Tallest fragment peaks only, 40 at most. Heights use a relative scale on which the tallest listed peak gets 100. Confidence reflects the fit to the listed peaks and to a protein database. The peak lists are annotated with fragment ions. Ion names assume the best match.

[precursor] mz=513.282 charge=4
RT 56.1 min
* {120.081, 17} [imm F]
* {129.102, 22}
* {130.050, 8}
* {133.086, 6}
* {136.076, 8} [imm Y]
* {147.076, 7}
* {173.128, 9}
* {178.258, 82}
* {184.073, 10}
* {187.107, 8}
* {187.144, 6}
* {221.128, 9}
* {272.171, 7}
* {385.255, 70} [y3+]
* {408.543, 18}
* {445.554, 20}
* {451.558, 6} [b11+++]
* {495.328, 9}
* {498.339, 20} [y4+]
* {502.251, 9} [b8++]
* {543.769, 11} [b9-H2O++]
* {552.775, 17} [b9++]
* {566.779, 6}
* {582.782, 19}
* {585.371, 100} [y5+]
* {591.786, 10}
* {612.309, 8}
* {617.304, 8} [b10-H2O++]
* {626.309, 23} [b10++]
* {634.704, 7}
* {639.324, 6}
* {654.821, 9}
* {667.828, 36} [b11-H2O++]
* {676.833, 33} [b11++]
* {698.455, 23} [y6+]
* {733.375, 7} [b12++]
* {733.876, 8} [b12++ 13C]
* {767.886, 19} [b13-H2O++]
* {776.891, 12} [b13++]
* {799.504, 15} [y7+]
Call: TTKDTYRHTFTLSLPRL [good]
Mods: none | Chemical formula: C92H148N26O27 | Calculated monoisotopic mass: 2049.1007 Da | Bonds covered: 7 of 16 | From protein: Macrophage colony-stimulating factor 1 receptor (CSF1R, P07333) | Position in protein: 355-371 | Species: Homo sapiens

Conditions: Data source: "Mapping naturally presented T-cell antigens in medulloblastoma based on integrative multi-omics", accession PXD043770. Sample organism: Homo sapiens. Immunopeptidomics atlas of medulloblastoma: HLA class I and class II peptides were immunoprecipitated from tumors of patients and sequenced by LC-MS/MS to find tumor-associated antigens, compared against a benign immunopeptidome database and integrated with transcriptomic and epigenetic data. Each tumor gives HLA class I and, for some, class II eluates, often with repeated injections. Conditions of this sample: material: brain tumor tissue; clinical group: medulloblastoma; extract: HLA class II immunoprecipitation (Tü39 and L243). No protease step here; the peptides were measured undigested. Fragmentation: HCD; instrument: Orbitrap Fusion Lumos.